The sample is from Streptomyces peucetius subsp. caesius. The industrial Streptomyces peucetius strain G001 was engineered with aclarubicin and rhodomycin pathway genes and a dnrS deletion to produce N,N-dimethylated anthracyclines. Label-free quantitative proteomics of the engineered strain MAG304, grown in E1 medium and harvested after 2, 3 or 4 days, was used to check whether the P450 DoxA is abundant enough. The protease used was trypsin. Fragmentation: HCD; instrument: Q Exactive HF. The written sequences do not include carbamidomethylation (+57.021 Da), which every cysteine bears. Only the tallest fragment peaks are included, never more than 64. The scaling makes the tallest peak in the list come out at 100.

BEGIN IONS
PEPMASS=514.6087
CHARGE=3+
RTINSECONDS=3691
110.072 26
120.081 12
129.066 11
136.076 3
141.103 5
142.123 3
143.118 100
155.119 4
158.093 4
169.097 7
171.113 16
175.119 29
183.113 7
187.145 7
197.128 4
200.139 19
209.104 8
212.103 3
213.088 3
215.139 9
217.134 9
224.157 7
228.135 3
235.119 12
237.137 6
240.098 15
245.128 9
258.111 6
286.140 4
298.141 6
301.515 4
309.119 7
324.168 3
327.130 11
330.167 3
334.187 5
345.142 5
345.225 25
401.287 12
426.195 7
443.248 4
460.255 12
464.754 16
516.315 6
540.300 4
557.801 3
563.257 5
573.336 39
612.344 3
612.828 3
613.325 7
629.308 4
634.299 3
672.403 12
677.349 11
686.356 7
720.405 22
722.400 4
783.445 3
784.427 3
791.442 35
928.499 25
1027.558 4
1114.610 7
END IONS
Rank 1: GIEQSVHAFLDAVR
Conf.: almost certain
Modified residues: none
Mass error: +2.9 ppm
Bonds covered: 9 of 13
Precursor neutral mass: 1540.804 Da
Explained peaks: imm(H) (110.072); imm(F) (120.081); a2 (143.118); y1-NH3 (158.093); b2 (171.113); y1 (175.119); internal-HA (209.104); internal-VH (237.137); internal-EQ-H2O (240.098); internal-EQ (258.111); internal-DAV (286.140); internal-SVH (324.168); internal-EQS-H2O (327.130); internal-EQS (345.142); y3 (345.225); y4 (460.255); y8²⁺ (464.754); y10²⁺ (557.801); y5 (573.336); y11-H2O²⁺ (612.828); y11-NH3²⁺ (613.325); y12-H2O²⁺ (677.349); y12²⁺ (686.356); y6 (720.405); y7 (791.442); y8 (928.499); y10 (1114.610)